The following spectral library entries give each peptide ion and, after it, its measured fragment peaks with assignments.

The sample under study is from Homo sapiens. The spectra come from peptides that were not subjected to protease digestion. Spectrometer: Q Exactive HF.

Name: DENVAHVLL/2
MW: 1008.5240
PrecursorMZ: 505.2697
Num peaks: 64
70.07 19
72.08 21 imm. V
83.68 10
83.69 10
84.04 12 imm. E-H2O
86.10 100 imm. L/I
87.06 11 imm. N
88.04 14 a1
101.07 5
102.06 11 imm. E
110.07 8 imm. H
120.08 33
129.10 10
130.74 6
130.75 15
130.77 7
132.10 35 y1
136.08 15
155.08 6
166.09 10
173.09 10
181.06 16
187.11 8
187.15 6
189.09 16
199.07 13
199.18 13
201.09 7
209.10 15 int AH
215.14 6
217.08 71 a2
227.18 9 y2-H2O
235.15 7
237.13 7 int HV
242.15 6
243.13 7
245.08 35 b2
245.19 9 y2
308.17 26 int VAH
333.65 6 b6++
359.12 19 b3
371.24 6
421.26 9 int AHVL
422.22 12 int NVAH
425.73 5
458.19 5 b4
481.32 11 y4
520.33 5
521.28 26
523.02 5
532.33 14
552.35 16 y5
559.36 8
634.37 13
666.28 24 b6
672.41 5
746.45 5
765.35 20 b7
765.46 18 y7
785.49 7
793.46 24
809.44 15
813.47 9
878.43 7 b8
Match confidence: 99%

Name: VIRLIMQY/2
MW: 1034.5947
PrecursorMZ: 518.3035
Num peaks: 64
72.08 24 imm. V
74.10 7
83.70 6
83.70 14
84.08 7
86.10 72 imm. L/I
88.08 7
89.06 7
91.06 7
100.11 9
101.07 21 imm. Q
104.05 49 imm. M
118.09 6
118.12 6
120.08 15
123.08 7
129.10 10
130.78 9
130.79 7
130.80 7
136.08 34 imm. Y
149.04 16
149.07 5
157.13 10
165.05 17
166.09 13
167.06 30
167.08 20
182.08 34 y1
185.16 11 a2
199.18 15 int LI-CO
210.00 6
223.06 6
227.18 7 int LI
230.94 6
239.10 8
247.11 7
260.11 6 int MQ
281.05 20
292.13 19 y2-H2O
293.11 22 y2-NH3
299.06 100
344.98 19
359.03 16
369.26 11 b3
415.04 24
424.15 6 y3-NH3
447.35 5
482.35 18 b4
483.17 6
483.20 5
501.17 7
567.43 23 a5
582.37 8
595.43 69 b5
629.92 5
642.38 7
698.47 23 a6
726.47 61 b6
782.43 5
806.43 5
826.54 10 a7
854.53 35 b7
871.48 5
Match confidence: 99%